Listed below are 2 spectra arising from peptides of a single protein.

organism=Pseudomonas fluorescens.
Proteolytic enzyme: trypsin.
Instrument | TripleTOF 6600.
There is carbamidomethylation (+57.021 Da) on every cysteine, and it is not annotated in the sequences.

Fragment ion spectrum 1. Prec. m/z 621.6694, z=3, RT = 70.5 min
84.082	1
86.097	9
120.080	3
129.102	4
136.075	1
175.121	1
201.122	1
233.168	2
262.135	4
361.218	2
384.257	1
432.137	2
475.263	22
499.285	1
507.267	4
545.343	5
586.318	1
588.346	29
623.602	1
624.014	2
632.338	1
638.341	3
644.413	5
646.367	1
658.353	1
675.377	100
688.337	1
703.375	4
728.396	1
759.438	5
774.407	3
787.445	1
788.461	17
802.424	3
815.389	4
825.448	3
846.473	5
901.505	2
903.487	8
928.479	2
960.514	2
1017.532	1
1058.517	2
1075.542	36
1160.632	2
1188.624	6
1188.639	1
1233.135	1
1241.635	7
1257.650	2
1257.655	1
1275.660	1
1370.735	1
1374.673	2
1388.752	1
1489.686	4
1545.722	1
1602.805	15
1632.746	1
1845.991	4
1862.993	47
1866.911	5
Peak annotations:
175.121	y1
361.218	y3
475.263	y4
588.346	y5
675.377	y6
788.461	y7
903.487	y8
1017.532	y9
545.343	b5
644.413	b6
759.438	b7
846.473	b8
960.514	b9
1075.542	b10
1188.624	b11
1275.660	b12
1388.752	b13
658.353	y6-17
1058.517	b10-17
1257.650	b12-18
1370.735	b13-18
233.168	a2
1160.632	a11
1862.993	parent
201.122	internal LS
384.257	internal KGVV
432.137	internal DSND
84.082	imm. K-17
86.097	imm. L/I
120.080	imm. F
Interpretation: FIKGVVDSNDLSLNVSR (confidence 99%)

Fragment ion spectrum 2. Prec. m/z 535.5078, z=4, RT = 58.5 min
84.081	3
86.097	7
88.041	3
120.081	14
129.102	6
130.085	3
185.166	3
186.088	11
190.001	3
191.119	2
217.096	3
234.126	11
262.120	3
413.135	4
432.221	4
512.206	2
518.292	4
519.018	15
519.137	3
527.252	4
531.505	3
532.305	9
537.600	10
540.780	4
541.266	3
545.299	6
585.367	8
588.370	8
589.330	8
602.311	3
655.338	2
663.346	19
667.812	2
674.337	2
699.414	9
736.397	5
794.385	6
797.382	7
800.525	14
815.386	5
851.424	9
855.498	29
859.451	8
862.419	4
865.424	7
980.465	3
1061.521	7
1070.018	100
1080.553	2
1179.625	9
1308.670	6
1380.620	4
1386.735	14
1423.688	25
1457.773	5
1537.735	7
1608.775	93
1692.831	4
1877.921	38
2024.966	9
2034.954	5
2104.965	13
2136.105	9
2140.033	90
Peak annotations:
518.292	y4
589.330	y5
736.397	y6
851.424	y7
980.465	y8
667.812	y12(2+)
797.382	y14(2+)
1692.831	y15
2024.966	y18
262.120	b2
129.102	y1-18
130.085	y1-17
234.126	a2
84.081	imm. K-17
120.081	imm. F
Interpretation: NFGQVMKEGPAEDFANKEK (confidence 99%)

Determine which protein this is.
Chaperone protein HtpG (htpG, Q3KFT8).

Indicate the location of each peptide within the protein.
FIKGVVDSNDLSLNVSR (326-342), NFGQVMKEGPAEDFANKEK (383-401).

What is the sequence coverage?
The sequence coverage is 36 of 634 residues, equal to 6%.